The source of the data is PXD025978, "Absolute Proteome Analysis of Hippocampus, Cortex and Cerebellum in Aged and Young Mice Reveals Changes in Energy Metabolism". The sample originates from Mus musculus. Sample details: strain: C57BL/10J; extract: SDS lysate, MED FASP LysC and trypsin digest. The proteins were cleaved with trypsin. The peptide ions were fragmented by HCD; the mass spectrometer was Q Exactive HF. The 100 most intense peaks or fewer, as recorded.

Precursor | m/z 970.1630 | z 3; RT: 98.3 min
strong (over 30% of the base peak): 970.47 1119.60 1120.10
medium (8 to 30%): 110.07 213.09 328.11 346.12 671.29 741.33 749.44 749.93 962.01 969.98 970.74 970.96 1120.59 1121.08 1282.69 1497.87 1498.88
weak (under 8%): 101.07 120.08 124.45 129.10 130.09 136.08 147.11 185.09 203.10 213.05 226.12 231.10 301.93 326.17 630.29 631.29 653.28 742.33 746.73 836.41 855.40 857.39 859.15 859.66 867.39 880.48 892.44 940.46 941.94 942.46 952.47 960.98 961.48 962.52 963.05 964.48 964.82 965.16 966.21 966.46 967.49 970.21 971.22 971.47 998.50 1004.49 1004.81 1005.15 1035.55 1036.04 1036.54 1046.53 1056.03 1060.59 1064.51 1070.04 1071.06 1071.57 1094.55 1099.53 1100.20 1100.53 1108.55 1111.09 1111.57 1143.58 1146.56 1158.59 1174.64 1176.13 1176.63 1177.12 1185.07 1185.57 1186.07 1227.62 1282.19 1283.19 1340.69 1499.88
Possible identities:
1) TEDPDLPAFYFDPLINPISHRHSVK (prob. 0.99)
Modified residues: none; Theoretical neutral mass: 2907.4555 Da; Matched intensity: 51%; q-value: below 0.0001; Precursor neutral mass: 2907.467 Da; Stretches of unproven order: T1-E2, P4-D5, F11-D12, P13-I15, P17-V24
Interpreted peaks:
mz,ion
147.11,y1
1060.59,y9
1174.64,y10
1497.87,y13
749.44,y13++
880.48,y15++
962.01,y16++
1035.55,y17++
1071.06,y18++
1119.60,y19++
1176.13,y20++
1282.19,y22++
231.10,b2
346.12,b3
671.29,b6
129.10,y1-H2O
130.09,y1-NH3
1111.09,y19-NH3++
213.09,b2-H2O
328.11,b3-H2O
653.28,b6-H2O
203.10,a2
964.48,precursor-NH3+++
326.17,internal-PDL
741.33,internal-PAFYFD
110.07,Imm-H
120.08,Imm-F
136.08,Imm-Y
742.33,internal-PAFYFD M+1
964.82,precursor-NH3+++ M+1
965.16,precursor-NH3+++ M+2
1036.04,y17++ M+1
1036.54,y17++ M+2
1071.57,y18++ M+1
1120.10,y19++ M+1
1120.59,y19++ M+2
1176.63,y20++ M+1
1177.12,y20++ M+2
1282.69,y22++ M+1
1283.19,y22++ M+2